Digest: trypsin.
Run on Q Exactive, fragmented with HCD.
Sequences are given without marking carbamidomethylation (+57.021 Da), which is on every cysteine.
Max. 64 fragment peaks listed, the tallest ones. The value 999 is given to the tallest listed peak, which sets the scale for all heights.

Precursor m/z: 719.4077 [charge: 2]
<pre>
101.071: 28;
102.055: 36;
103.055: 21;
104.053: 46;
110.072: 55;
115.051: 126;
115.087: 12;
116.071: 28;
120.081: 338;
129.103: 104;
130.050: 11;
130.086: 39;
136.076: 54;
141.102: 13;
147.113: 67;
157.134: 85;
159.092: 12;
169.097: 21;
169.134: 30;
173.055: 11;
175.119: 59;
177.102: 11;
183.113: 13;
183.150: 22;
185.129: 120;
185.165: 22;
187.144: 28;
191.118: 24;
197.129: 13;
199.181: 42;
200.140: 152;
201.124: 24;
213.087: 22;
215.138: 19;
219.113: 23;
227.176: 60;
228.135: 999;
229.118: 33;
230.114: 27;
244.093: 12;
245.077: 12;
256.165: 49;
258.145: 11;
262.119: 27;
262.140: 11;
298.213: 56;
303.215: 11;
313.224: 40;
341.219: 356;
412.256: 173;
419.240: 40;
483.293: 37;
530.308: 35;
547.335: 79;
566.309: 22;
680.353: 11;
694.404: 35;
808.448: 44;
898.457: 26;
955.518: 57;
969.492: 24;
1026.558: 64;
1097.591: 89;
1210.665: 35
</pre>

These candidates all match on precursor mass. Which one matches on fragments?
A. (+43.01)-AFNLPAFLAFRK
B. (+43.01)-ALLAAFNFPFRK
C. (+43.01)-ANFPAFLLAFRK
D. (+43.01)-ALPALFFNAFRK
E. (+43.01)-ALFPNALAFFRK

Candidate B, (+43.01)-ALLAAFNFPFRK. Match counts for b and y ions: 4 for A, 14 for B, 4 for C, 5 for D and 5 for E.

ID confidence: 90%
Ions assigned: 228.135 is b2, 341.219 is b3, 120.081 is imm. F, 412.256 is b4, 200.140 is a2, 115.051 is b1, 185.129 is int LA, 129.103 is y1-18, 1097.591 is y9, 157.134 is int LA-28, 547.335 is y4, 147.113 is y1, 1026.558 is y8, 227.176 is int LL, 955.518 is y7, 298.213 is int LLA, 256.165 is int LAA, 808.448 is y6, 199.181 is int LL-28, 313.224 is a3, 130.086 is y1-17, 483.293 is b5, 1210.665 is y10, 694.404 is y5, 530.308 is y4-17, 262.119 is int FN, 191.118 is int AF-28, 219.113 is int AF, 303.215 is y2